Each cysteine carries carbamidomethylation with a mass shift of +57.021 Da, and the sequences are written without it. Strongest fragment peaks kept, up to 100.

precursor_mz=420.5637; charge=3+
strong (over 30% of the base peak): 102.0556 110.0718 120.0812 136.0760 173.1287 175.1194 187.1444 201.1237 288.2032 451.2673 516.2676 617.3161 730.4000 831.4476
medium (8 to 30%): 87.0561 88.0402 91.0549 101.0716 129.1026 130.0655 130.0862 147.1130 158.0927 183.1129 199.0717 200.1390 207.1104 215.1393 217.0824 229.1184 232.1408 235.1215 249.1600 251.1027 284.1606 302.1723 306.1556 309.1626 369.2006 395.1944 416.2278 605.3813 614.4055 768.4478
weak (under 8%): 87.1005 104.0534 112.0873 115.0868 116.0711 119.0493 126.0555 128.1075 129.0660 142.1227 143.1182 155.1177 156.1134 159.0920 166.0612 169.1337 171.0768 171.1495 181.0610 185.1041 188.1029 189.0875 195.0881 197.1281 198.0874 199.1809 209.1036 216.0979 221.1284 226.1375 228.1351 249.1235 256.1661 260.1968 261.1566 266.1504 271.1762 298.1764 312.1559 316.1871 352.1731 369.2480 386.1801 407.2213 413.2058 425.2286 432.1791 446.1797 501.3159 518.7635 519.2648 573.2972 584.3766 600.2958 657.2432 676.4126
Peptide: VESLTITFHGR (prob. 99%)
Formula: C56H90N16O17
Precursor mass error: +1.8 ppm
Backbone bonds with an ion: 8 of 10
What each peak is: 201.1237 a2 | 617.3161 y5 | 175.1194 y1 | 120.0812 Imm-F | 110.0718 Imm-H | 831.4476 y7 | 730.4000 y6 | 102.0556 Imm-E | 516.2676 y4 | 369.2006 y3 | 229.1184 b2 | 284.1606 int SLT-H2O | 232.1408 y2 | 302.1723 int SLT | 309.1626 y5++ | 416.2278 y7++ | 158.0927 y1-NH3 | 352.1731 y3-NH3 | 185.1041 y3++ | 600.2958 y5-NH3 | 386.1801 int TFH | 112.0873 Imm-R-NH3 | 316.1871 int TIT | 298.1764 int TIT-H2O | 407.2213 y7-H2O++

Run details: Proteins were digested with trypsin. MS/MS fragmentation: HCD.